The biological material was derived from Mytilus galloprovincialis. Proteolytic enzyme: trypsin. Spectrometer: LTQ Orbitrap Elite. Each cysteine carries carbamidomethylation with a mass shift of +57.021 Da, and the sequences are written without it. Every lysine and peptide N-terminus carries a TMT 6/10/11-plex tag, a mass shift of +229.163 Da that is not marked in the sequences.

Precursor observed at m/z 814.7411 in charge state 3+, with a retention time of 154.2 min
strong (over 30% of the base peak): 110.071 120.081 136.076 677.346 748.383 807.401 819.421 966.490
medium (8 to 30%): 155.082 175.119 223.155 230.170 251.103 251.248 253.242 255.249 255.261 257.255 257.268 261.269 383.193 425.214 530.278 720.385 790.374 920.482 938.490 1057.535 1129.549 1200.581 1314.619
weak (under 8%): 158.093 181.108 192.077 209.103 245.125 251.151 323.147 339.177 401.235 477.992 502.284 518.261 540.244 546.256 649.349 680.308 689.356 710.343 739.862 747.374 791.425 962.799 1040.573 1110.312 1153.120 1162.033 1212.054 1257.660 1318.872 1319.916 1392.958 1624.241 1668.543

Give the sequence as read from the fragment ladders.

For the precursor at m/z 814.7411 in charge state 3+, the neutral mass is 2441.201 Da.

Reading from the C-terminal end, the y series starts at water plus a proton (19.018):
y1 175.119: +156.101 = R
y3 425.214: +250.095 = possibly S + Y (order not shown)
y4 540.244: +115.030 = D
y6 710.343: +170.099 = possibly A + V, or G + L/I (order not shown)
y7 807.401: +97.058 = P
y8 920.482: +113.081 = L/I
y9 1057.535: +137.053 = H
Last y ion to whole peptide (MH+): 1384.67 = a stretch that the mass alone does not identify

b series, N-terminal residue first, counted from a proton (1.007):
b2 401.235: +400.228 = possibly G + N, after taking off the terminal +229.16 (order not shown)
b3 530.278: +129.043 = E
b4 677.346: +147.068 = F
b5 748.383: +71.037 = A
b6 819.421: +71.038 = A
b7 966.490: +147.069 = F
b8 1129.549: +163.059 = Y
b9 1200.581: +71.032 = A
b10 1314.619: +114.038 = N

Between the cleavages of b 1314.619 and y 1057.535, by the precursor mass: 71.06 = A

Result: [400.228 Da]EFAAFYANAHLP[170.099 Da]D[250.095 Da]R, incomplete where a mass is shown. Mass does not tell L from I, so L stands for either.

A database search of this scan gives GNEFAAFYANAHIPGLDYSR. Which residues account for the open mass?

The gap of 400.228 is [+229.1629]-GN, calculated 400.227.
The gap of 170.099 is GL, calculated 170.106.
The gap of 250.095 is YS, calculated 250.095.
Total: 2441.197 Da calculated, 2441.201 Da from the precursor.

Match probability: 99%
Labelled peaks:
ion	m/z
y1	175.12
y3	425.21
y4	540.24
y6	710.34
y7	807.40
y8	920.48
y9	1057.54
b2	401.24
b3	530.28
b4	677.35
b5	748.38
b6	819.42
b7	966.49
b8	1129.55
b9	1200.58
b10	1314.62
y1-NH3	158.09
y2-NH3	245.13
y7-NH3	790.37
a3	502.28
a4	649.35
a5	720.39
a6	791.43
a7	938.49
internal-PG	155.08
internal-AH-CO	181.11
internal-AH	209.10
internal-HI-CO	223.16
internal-YS	251.10
internal-HI	251.15
internal-NAH	323.15
internal-PGLD	383.19
internal-PGLDY	546.26
immonium H	110.07
immonium F	120.08
immonium Y	136.08
cleaved tag	230.17